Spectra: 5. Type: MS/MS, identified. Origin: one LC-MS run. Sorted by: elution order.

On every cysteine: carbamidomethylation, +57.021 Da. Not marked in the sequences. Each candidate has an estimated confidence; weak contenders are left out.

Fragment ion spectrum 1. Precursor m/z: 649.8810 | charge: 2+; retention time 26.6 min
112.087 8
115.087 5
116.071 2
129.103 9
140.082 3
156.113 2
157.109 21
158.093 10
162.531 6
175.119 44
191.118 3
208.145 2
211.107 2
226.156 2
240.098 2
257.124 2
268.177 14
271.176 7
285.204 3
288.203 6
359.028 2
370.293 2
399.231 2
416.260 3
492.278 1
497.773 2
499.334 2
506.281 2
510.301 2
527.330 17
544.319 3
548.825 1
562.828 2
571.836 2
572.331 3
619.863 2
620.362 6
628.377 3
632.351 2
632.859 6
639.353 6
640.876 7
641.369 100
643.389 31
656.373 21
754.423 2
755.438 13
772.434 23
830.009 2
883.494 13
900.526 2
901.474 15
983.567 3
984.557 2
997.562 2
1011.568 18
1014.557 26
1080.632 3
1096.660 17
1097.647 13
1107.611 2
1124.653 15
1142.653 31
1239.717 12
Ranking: {"RKLEEVQQLR": "secure"}
Share of listed intensity explained: 81%; Bond coverage: 9 of 9; Order taken from the database: none
Peak identities:
112.087 8 immonium R-NH3
115.087 5 ?
116.071 2 ?
129.103 9 ?
140.082 3 ?
156.113 2 ?
157.109 21 y1-H2O
158.093 10 y1-NH3
162.531 6 ?
175.119 44 y1
191.118 3 ?
208.145 2 ?
211.107 2 ?
226.156 2 ?
240.098 2 ?
257.124 2 internal-QQ
268.177 14 b2-NH3
271.176 7 y2-NH3
285.204 3 b2
288.203 6 y2
359.028 2 ?
370.293 2 a3
399.231 2 y3-NH3
416.260 3 y3
492.278 1 ?
497.773 2 b8-NH3^2+
499.334 2 a4
506.281 2 b8^2+
510.301 2 b4-NH3
527.330 17 b4
544.319 3 y4
548.825 1 ?
562.828 2 b9^2+
571.836 2 y9^2+
572.331 3 ?
619.863 2 ?
620.362 6 ?
628.377 3 a5
632.351 2 ?
632.859 6 ?
639.353 6 b5-NH3
640.876 7 precursor-H2O^2+
641.369 100 precursor-NH3^2+
643.389 31 y5
656.373 21 b5
754.423 2 y6-H2O
755.438 13 b6
772.434 23 y6
830.009 2 ?
883.494 13 b7
900.526 2 ?
901.474 15 y7
983.567 3 a8
984.557 2 ?
997.562 2 ?
1011.568 18 b8
1014.557 26 y8
1080.632 3 ?
1096.660 17 ?
1097.647 13 ?
1107.611 2 b9-NH3
1124.653 15 b9
1142.653 31 y9
1239.717 12 ?

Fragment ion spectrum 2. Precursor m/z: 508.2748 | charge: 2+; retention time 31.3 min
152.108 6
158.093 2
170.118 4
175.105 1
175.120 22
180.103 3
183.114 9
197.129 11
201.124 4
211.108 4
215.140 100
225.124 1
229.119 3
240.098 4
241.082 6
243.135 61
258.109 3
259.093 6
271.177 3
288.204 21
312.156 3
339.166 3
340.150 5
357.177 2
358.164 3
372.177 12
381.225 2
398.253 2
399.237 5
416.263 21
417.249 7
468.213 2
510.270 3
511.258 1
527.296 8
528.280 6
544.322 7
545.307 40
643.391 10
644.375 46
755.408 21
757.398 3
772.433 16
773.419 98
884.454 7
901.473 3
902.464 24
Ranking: {"LEEVQ(deam)QLR": "probable", "LEEVQQ(deam)LR": "outside chance"}
The site of the modification is ambiguous.
Share of listed intensity explained: 85%; Bond coverage: 7 of 7; Order taken from the database: none
Peak identities, assuming the first:
152.108 6 ?
158.093 2 y1-NH3
170.118 4 ?
175.105 1 ?
175.120 22 y1
180.103 3 ?
183.114 9 ?
197.129 11 ?
201.124 4 internal-EV-CO
211.108 4 internal-EV-H2O
215.140 100 a2
225.124 1 b2-H2O
229.119 3 internal-EV
240.098 4 ?
241.082 6 internal-EE-H2O
243.135 61 b2
258.109 3 internal-Q(deam)Q
259.093 6 internal-EE
271.177 3 y2-NH3
288.204 21 y2
312.156 3 ?
339.166 3 ?
340.150 5 internal-EEV-H2O
357.177 2 internal-VQ(deam)Q
358.164 3 internal-EEV
372.177 12 b3
381.225 2 ?
398.253 2 y3-H2O
399.237 5 y3-NH3
416.263 21 y3
417.249 7 ?
468.213 2 ?
510.270 3 ?
511.258 1 ?
527.296 8 y4-H2O
528.280 6 y4-NH3
544.322 7 ?
545.307 40 y4
643.391 10 ?
644.375 46 y5
755.408 21 y6-H2O
757.398 3 ?
772.433 16 ?
773.419 98 y6
884.454 7 y7-H2O
901.473 3 ?
902.464 24 y7

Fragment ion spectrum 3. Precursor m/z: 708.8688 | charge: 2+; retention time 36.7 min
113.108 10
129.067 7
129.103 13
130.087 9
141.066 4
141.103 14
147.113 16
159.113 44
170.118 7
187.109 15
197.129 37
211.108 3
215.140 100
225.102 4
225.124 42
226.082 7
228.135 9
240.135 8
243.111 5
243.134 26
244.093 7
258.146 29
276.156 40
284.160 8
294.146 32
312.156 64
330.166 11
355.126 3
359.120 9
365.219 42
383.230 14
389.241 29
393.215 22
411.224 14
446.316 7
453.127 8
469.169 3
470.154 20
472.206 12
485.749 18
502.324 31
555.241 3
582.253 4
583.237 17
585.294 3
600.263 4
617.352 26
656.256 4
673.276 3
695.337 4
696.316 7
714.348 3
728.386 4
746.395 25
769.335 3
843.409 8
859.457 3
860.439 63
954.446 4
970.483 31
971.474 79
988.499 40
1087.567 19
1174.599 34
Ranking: {"ELSVQNQ(deam)DLIEK": "secure"}
Share of listed intensity explained: 73%; Bond coverage: 10 of 11; Order taken from the database: E1-L2
Peak identities:
113.108 10 ?
129.067 7 ?
129.103 13 y1-H2O
130.087 9 y1-NH3
141.066 4 ?
141.103 14 ?
147.113 16 y1
159.113 44 internal-SV-CO
170.118 7 ?
187.109 15 internal-SV
197.129 37 ?
211.108 3 ?
215.140 100 a2
225.102 4 ?
225.124 42 b2-H2O
226.082 7 ?
228.135 9 internal-VQ
240.135 8 ?
243.111 5 internal-QN
243.134 26 b2
244.093 7 internal-NQ(deam)
258.146 29 y2-H2O
276.156 40 y2
284.160 8 ?
294.146 32 ?
312.156 64 b3-H2O
330.166 11 b3
355.126 3 ?
359.120 9 internal-NQ(deam)D
365.219 42 ?
383.230 14 ?
389.241 29 y3
393.215 22 ?
411.224 14 b4-H2O
446.316 7 ?
453.127 8 ?
469.169 3 ?
470.154 20 ?
472.206 12 internal-NQ(deam)DL
485.749 18 y8-H2O^2+
502.324 31 y4
555.241 3 ?
582.253 4 ?
583.237 17 ?
585.294 3 ?
600.263 4 ?
617.352 26 y5
656.256 4 ?
673.276 3 ?
695.337 4 ?
696.316 7 ?
714.348 3 ?
728.386 4 y6-H2O
746.395 25 y6
769.335 3 ?
843.409 8 y7-NH3
859.457 3 ?
860.439 63 y7
954.446 4 ?
970.483 31 y8-H2O
971.474 79 y8-NH3
988.499 40 y8
1087.567 19 y9
1174.599 34 y10

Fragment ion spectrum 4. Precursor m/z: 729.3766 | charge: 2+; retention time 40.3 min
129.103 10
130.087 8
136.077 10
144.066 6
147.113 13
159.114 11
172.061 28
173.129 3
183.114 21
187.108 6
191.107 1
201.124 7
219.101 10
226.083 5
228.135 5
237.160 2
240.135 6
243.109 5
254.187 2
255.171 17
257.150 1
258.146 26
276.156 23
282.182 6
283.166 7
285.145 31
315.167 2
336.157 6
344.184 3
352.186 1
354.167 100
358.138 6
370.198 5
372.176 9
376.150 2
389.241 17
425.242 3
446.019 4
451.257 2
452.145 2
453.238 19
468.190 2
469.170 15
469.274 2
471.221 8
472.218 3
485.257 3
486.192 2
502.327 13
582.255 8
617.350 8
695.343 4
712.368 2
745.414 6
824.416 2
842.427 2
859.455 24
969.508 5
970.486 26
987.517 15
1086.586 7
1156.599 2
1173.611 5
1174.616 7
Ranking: {"(ac)-ELSVQNQDLIEK": "secure"}
Share of listed intensity explained: 79%; Bond coverage: 11 of 11; Order taken from the database: none
Peak identities:
129.103 10 y1-H2O
130.087 8 y1-NH3
136.077 10 ?
144.066 6 a1
147.113 13 y1
159.114 11 internal-SV-CO
172.061 28 b1
173.129 3 internal-LS-CO
183.114 21 internal-LS-H2O
187.108 6 internal-SV
191.107 1 ?
201.124 7 internal-LS
219.101 10 ?
226.083 5 ?
228.135 5 internal-VQ
237.160 2 ?
240.135 6 ?
243.109 5 internal-QN
254.187 2 ?
255.171 17 ?
257.150 1 a2
258.146 26 y2-H2O
276.156 23 y2
282.182 6 ?
283.166 7 ?
285.145 31 b2
315.167 2 internal-SVQ
336.157 6 ?
344.184 3 a3
352.186 1 ?
354.167 100 b3-H2O
358.138 6 internal-NQD
370.198 5 ?
372.176 9 b3
376.150 2 ?
389.241 17 y3
425.242 3 ?
446.019 4 ?
451.257 2 ?
452.145 2 ?
453.238 19 b4-H2O
468.190 2 ?
469.170 15 ?
469.274 2 ?
471.221 8 internal-NQDL
472.218 3 ?
485.257 3 y8-H2O^2+
486.192 2 internal-QNQD
502.327 13 y4
582.255 8 ?
617.350 8 y5
695.343 4 b6-H2O
712.368 2 ?
745.414 6 y6
824.416 2 ?
842.427 2 y7-NH3
859.455 24 y7
969.508 5 y8-H2O
970.486 26 y8-NH3
987.517 15 y8
1086.586 7 y9
1156.599 2 y10-NH3
1173.611 5 y10
1174.616 7 ?

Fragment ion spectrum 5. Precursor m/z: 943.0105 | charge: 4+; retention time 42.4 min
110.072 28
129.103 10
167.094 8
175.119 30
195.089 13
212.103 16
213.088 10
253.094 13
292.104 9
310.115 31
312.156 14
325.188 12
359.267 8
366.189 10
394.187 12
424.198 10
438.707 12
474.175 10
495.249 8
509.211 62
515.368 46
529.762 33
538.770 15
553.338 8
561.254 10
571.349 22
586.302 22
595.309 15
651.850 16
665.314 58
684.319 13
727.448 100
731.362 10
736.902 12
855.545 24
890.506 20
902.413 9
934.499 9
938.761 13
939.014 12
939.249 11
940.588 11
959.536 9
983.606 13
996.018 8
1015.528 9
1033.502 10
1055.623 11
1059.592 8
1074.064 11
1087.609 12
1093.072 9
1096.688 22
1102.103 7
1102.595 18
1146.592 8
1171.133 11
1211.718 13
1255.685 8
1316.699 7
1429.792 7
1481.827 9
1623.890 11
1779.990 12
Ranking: {"AQGHDPNLSLLLGIHSAQHPETQLDLQKPDVIKR": "probable"}
Share of listed intensity explained: 62%; Bond coverage: 16 of 33; Order taken from the database: A1-H4, P6-L10, S16-H19, P20-L24, P29-D30, V31-K33
Peak identities:
110.072 28 immonium H
129.103 10 ?
167.094 8 internal-GH-CO
175.119 30 y1
195.089 13 internal-GH
212.103 16 internal-PN
213.088 10 internal-DP
253.094 13 internal-HD
292.104 9 ?
310.115 31 internal-GHD
312.156 14 internal-PDV
325.188 12 internal-PNL
359.267 8 ?
366.189 10 a4
394.187 12 b4
424.198 10 internal-HSAQ
438.707 12 ?
474.175 10 ?
495.249 8 ?
509.211 62 b5
515.368 46 y4
529.762 33 ?
538.770 15 ?
553.338 8 internal-PDVIK
561.254 10 ?
571.349 22 ?
586.302 22 ?
595.309 15 ?
651.850 16 ?
665.314 58 ?
684.319 13 internal-PETQLD
727.448 100 y6
731.362 10 ?
736.902 12 ?
855.545 24 y7
890.506 20 y15^2+
902.413 9 b9-H2O
934.499 9 ?
938.761 13 precursor-NH3^4+
939.014 12 precursor-NH3^4+ M+1
939.249 11 ?
940.588 11 ?
959.536 9 ?
983.606 13 y8
996.018 8 ?
1015.528 9 ?
1033.502 10 b10
1055.623 11 ?
1059.592 8 ?
1074.064 11 ?
1087.609 12 y29^3+
1093.072 9 ?
1096.688 22 y9
1102.103 7 y19^2+
1102.595 18 y19^2+ M+1
1146.592 8 b11
1171.133 11 ?
1211.718 13 y10
1255.685 8 y22^2+
1316.699 7 b13
1429.792 7 b14
1481.827 9 ?
1623.890 11 ?
1779.990 12 y15

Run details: The sample originates from Homo sapiens. Proteolysis was carried out with trypsin. Peptide fragmentation: HCD.